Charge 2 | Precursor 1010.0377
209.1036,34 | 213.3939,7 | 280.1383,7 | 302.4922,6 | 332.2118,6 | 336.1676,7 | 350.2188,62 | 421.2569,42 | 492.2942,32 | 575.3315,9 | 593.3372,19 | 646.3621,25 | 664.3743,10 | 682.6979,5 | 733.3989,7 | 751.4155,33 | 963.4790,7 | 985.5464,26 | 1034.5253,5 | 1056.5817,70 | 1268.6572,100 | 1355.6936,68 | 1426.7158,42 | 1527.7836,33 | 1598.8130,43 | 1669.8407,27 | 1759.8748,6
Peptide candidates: {"LVHAATASPDAPGGSLIATGGR": 0.45, "IVHAATASPDAPGGSLIATGGR": 0.45}
These differ only by I and L, which have the same mass.
Measured neutral mass: 2018.061 Da
Fragment ions, taking the likeliest candidate: {"int HA": 209.1036, "int HAA": 280.1383, "b_3-H2O": 332.2118, "b_3": 350.2188, "b_4": 421.2569, "b_5": 492.2942, "b_6-H2O": 575.3315, "b_6": 593.3372, "b_7-H2O": 646.3621, "b_7": 664.3743, "b_8-H2O": 733.3989, "b_8": 751.4155, "b_10": 963.4790, "y_11": 985.5464, "b_11": 1034.5253, "y_12": 1056.5817, "y_14": 1268.6572, "y_15": 1355.6936, "y_16": 1426.7158, "y_17": 1527.7836, "y_18": 1598.8130, "y_19": 1669.8407}

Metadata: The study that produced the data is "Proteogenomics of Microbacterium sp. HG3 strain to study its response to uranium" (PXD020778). Sample origin: Microbacterium sp. Sample conditions: strain: HG3. Proteins were proteolysed with trypsin. Spectra were acquired on Q Exactive HF.